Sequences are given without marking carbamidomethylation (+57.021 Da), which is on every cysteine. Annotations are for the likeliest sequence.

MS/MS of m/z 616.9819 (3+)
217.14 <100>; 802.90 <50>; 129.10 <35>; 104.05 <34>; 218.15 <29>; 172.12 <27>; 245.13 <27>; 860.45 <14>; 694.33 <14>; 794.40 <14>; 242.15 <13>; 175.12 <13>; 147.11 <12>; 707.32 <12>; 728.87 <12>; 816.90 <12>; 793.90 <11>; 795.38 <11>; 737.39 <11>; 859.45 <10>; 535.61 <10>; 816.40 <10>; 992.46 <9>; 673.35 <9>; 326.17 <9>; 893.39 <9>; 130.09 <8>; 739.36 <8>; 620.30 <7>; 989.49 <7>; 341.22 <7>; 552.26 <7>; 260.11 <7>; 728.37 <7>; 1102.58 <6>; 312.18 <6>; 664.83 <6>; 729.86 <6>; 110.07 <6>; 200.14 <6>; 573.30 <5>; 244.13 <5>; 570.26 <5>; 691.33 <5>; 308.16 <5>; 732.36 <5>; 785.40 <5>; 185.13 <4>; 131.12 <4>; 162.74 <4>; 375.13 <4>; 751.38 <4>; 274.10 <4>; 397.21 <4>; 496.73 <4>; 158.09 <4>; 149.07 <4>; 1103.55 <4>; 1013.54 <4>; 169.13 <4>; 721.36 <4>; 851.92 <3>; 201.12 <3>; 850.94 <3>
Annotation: 147.11 y1+ +K; 218.15 y2+ +A; 732.36 y6+; 1102.58 y9+ +LEK; 673.35 y11++ +DK; 737.39 y12++ +Q; 802.90 y13++ +M; 535.61 y13+++; 859.45 y14++ +I; 573.30 y14+++; 245.13 b2+ +MI; 860.45 b7+; 989.49 b8+ +E; 816.40 b13++; 851.92 b14++ +A; 129.10 y1-H2O+; 130.09 y1-NH3+; 200.14 y2-H2O+; 201.12 y2-NH3+; 664.83 y11-NH3++; 728.37 y12-H2O++; 728.87 y12-NH3++; 793.90 y13-H2O++; 794.40 y13-NH3++; 850.94 y14-NH3++; 217.14 a2+; 244.13 internal DK; 260.11 internal MQ; 375.13 internal MQD; 104.05 immonium M; 816.90 b13++ M+1
Leading candidate: MIMQDKLEKERNDAK
Match probability: 99%
Could also be: none
Mods: none; Monoisotopic mass: 1847.9234 Da; Precursor error: +0.3 ppm; Cleavages seen: 10 of 14; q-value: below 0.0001; Observed mass: 1847.924 Da

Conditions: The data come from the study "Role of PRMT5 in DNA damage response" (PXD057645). Sample origin: Homo sapiens. Digested with trypsin. Setup: Orbitrap Exploris 240, HCD.